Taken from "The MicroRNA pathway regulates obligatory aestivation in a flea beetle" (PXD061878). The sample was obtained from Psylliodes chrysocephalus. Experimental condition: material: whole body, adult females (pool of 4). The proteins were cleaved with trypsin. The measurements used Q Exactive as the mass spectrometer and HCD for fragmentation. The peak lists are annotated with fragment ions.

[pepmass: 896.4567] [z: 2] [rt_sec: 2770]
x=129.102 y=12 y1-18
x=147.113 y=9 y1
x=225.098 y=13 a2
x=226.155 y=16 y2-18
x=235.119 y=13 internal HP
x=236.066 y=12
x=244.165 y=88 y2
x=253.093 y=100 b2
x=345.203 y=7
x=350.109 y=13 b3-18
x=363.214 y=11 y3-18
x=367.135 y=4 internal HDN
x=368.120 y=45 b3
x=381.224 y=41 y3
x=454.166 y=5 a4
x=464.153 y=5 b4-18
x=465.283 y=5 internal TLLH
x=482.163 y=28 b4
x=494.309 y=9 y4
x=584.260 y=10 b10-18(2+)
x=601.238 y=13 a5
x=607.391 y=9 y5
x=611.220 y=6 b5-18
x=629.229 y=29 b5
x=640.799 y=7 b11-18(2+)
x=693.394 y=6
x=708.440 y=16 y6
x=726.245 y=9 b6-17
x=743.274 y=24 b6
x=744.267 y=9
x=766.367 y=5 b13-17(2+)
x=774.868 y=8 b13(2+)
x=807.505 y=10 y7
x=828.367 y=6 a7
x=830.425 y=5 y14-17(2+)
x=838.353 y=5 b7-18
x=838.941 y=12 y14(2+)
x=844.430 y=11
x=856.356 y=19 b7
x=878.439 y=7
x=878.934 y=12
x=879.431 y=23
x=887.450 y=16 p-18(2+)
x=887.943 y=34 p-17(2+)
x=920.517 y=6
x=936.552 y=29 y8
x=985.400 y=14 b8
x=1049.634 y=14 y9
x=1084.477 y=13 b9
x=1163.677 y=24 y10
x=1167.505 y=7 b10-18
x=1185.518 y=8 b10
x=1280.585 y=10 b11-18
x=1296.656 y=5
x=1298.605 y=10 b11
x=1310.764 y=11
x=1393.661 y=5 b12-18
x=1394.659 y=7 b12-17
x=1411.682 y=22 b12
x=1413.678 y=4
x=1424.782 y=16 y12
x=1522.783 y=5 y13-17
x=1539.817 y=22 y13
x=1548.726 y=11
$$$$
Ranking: {"DHDNFNIEVTLLHPK": "99%"}
Modified residues: none
Molecular formula: C80H122N22O25
Calculated monoisotopic mass: 1790.8951 Da
Bond coverage: 14 of 14
Protein match: Glucose-methanol-choline oxidoreductase N-terminal domain-containing protein (PSYICH_LOCUS8790, A0A9P0GFY0)
Organism: Psylliodes chrysocephalus
Order taken from the database: none